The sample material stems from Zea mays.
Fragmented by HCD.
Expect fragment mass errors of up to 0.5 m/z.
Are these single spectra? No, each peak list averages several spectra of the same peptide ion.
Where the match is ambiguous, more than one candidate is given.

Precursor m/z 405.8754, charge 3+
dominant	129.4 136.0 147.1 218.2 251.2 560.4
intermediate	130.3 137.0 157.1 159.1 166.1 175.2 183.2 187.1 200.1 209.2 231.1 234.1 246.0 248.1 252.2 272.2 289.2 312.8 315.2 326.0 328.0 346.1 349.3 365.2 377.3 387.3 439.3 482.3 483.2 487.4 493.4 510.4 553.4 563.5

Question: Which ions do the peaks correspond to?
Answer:
* 147.1 = y1 +K
* 218.2 = y2 +A
* 289.2 = y3 +A
* 560.4 = y6 +GVD
* 251.2 = b2 +IH
* 365.2 = b3 +N
* 183.2 = b3++
* 200.1 = y2-H2O
* 136.0 = Imm-Y

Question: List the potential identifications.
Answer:
* IHNAGYGVDAAK, probability 0.99

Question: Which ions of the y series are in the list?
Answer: y1, y2, y3 and y6.

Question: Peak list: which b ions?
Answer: b2 and b3.

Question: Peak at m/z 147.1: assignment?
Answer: It is y1 at m/z 147.1: the last residue (K), charge 1+.